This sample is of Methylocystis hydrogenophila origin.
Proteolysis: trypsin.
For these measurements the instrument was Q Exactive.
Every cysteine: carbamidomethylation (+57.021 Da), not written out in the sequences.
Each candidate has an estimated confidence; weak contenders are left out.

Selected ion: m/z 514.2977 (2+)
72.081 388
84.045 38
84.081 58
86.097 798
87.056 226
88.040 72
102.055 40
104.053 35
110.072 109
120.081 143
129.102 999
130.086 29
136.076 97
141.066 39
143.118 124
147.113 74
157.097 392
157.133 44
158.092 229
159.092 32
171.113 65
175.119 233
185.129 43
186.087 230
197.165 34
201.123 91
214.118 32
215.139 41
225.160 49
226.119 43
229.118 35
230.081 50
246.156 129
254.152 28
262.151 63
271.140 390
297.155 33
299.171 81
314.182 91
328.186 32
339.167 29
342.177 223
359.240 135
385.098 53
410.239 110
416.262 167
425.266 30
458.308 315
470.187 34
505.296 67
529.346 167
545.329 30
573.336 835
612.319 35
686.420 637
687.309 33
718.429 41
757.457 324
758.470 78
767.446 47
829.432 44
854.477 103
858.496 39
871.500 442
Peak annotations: [(72.08, "imm. V"), (86.10, "imm. L/I"), (87.06, "imm. N"), (88.04, "imm. D"), (129.10, "a2"), (157.10, "b2"), (157.13, "internal AI-CO"), (158.09, "y1-NH3"), (175.12, "y1"), (185.13, "internal AI"), (186.09, "internal NA"), (201.12, "internal ID-CO"), (214.12, "internal VN"), (229.12, "internal ID"), (246.16, "y2"), (271.14, "b3"), (299.17, "internal NAI"), (314.18, "a4"), (328.19, "internal IDV"), (342.18, "b4"), (359.24, "y3"), (458.31, "y4"), (505.30, "precursor-H2O++"), (573.34, "y5"), (686.42, "y6"), (757.46, "y7"), (854.48, "y8-NH3"), (871.50, "y8")]
Potential peptides:
1) GVNAIDVLAR	high, 99%
Precursor error: -1.3 ppm; Cleavages seen: 8 of 9; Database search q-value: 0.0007